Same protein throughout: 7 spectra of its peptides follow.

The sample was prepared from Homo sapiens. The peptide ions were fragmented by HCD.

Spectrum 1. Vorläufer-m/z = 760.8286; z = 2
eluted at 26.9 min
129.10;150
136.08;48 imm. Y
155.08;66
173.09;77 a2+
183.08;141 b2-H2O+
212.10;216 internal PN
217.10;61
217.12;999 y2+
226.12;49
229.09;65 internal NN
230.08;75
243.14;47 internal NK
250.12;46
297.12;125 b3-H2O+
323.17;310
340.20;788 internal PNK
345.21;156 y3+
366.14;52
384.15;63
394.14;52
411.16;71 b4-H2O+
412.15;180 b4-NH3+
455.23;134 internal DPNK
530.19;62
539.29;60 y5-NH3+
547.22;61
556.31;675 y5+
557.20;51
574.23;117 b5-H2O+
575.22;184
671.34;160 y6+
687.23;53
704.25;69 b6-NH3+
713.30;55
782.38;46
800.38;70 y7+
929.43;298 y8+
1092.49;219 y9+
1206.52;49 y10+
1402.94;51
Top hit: EANNYEEDPNKPT - 0.99

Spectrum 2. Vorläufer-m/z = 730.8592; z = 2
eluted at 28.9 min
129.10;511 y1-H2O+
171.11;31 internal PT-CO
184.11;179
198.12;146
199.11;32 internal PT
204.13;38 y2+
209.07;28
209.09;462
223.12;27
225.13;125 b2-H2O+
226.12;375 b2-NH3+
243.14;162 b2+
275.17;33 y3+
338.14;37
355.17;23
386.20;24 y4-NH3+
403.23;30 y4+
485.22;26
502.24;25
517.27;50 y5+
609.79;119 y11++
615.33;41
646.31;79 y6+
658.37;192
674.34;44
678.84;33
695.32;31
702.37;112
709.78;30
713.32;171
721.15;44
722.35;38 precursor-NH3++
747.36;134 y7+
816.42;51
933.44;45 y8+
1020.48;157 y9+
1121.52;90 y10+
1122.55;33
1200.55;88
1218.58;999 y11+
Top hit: NKPTSWTENQAGK - 0.99

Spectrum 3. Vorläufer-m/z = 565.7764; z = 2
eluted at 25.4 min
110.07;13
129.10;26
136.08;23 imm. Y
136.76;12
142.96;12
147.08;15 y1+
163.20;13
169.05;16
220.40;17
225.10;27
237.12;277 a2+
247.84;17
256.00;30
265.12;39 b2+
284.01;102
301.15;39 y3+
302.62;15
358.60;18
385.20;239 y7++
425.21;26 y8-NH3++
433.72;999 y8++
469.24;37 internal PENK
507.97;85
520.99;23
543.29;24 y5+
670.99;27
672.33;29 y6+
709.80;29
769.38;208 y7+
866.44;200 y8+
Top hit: TYPPENKPGQ - 0.99

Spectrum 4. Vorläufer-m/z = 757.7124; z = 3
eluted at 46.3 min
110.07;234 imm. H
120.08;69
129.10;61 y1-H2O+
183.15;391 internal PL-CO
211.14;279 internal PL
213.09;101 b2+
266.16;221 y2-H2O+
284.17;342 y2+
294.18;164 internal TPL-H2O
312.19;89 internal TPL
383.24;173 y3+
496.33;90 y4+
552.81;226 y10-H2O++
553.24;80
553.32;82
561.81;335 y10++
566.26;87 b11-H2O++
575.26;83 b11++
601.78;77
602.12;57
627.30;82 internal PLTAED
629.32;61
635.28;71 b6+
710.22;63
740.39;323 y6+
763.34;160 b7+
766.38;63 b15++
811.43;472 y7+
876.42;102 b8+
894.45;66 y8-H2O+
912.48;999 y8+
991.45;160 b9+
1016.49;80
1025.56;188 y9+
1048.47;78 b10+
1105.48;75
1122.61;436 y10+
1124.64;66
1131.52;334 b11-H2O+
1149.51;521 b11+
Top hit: DPDGLHQLDGTPLTAEDIVHK - 0.99

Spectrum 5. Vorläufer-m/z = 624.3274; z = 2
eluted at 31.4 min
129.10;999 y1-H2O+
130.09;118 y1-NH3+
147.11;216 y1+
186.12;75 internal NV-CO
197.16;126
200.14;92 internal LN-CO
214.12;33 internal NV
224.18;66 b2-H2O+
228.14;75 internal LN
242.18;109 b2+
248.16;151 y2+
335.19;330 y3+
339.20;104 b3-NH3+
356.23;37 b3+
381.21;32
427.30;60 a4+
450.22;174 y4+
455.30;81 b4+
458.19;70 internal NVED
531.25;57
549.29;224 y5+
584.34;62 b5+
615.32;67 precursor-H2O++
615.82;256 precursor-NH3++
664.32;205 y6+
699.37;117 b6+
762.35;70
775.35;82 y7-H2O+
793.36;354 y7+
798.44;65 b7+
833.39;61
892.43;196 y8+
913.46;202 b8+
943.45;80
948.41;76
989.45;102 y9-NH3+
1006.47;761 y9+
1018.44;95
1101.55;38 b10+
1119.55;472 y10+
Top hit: KLNVEDVDSTK - 0.99

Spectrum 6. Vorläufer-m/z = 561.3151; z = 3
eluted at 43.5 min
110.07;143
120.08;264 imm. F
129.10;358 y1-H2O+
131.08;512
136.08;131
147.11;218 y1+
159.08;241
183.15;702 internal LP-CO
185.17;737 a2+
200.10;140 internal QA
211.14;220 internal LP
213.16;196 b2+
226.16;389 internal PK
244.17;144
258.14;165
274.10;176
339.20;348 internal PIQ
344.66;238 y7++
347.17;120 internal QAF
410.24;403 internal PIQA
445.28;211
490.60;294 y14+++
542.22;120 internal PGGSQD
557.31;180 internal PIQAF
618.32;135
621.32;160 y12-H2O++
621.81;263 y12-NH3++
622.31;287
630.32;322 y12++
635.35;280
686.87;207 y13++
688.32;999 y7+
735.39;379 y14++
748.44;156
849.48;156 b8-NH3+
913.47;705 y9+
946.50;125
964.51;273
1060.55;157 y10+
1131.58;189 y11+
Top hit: VLPIQAFPKPGGSQDK - 0.99

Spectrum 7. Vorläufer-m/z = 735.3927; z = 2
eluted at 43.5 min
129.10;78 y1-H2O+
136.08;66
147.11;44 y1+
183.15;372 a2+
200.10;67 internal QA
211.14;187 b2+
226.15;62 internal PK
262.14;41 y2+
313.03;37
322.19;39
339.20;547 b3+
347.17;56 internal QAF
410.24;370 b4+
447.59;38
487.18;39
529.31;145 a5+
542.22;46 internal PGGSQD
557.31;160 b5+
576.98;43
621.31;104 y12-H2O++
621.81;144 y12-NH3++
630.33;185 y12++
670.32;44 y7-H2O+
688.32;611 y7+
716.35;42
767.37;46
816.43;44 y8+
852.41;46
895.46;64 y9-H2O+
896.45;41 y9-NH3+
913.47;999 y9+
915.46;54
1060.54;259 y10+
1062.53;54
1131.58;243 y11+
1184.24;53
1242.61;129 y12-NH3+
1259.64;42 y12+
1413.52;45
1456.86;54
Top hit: PIQAFPKPGGSQDK - 0.99

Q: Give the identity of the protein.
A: Secretogranin-3 (SCG3, Q8WXD2).

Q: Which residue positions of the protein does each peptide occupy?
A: VLPIQAFPKPGGSQDK (14-29), PIQAFPKPGGSQDK (16-29), TYPPENKPGQ (57-66), KLNVEDVDSTK (102-112), DPDGLHQLDGTPLTAEDIVHK (134-154), EANNYEEDPNKPT (204-216), NKPTSWTENQAGK (213-225).

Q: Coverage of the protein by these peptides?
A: The protein has 468 residues and they cover 80 of them (17%).